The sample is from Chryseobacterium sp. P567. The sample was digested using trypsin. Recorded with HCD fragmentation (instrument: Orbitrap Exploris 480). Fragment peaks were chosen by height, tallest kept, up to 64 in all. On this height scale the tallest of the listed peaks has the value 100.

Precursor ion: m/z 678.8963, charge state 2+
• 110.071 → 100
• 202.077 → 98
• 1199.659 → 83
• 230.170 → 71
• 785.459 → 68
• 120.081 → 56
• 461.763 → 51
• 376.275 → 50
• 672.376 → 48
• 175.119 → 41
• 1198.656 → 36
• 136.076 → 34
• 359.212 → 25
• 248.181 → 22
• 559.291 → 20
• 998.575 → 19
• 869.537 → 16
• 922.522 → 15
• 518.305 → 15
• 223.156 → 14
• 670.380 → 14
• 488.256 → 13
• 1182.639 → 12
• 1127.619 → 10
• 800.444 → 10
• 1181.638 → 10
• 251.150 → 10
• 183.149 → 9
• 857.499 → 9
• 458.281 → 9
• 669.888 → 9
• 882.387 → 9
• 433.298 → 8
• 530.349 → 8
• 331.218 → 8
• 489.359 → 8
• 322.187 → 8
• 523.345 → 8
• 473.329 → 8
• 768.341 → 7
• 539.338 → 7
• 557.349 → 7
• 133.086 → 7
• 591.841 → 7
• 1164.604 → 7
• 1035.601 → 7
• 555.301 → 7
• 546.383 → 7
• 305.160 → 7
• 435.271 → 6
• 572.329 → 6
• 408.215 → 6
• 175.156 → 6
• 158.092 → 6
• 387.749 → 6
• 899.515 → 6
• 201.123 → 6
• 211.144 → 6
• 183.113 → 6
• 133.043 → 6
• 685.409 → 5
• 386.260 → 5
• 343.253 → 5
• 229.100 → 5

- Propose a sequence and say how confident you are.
  [TMT6plex]-EEALIHLFR (99%)

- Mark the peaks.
  110.071 = H immonium; 120.081 = F immonium; 158.092 = y1-NH3+; 175.119 = y1+; 223.156 = int IH-CO; 230.170 = whole tag; 251.150 = int IH; 305.160 = y2-NH3+; 322.187 = y2+; 331.218 = a1+; 359.212 = b1+; 435.271 = y3+; 461.763 = b6++; 488.256 = b2+; 518.305 = b7++; 555.301 = y4-NH3+; 559.291 = b3+; 572.329 = y4+; 591.841 = b8++; 669.888 = precursor-H2O++; 670.380 = precursor-NH3++; 672.376 = b4+; 685.409 = y5+; 785.459 = b5+; 869.537 = y7+; 922.522 = b6+; 998.575 = y8+; 1035.601 = b7+

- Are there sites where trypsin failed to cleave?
  Zero missed sites.

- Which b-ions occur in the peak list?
  b1, b2, b3, b4, b5, b6, b7 and b8.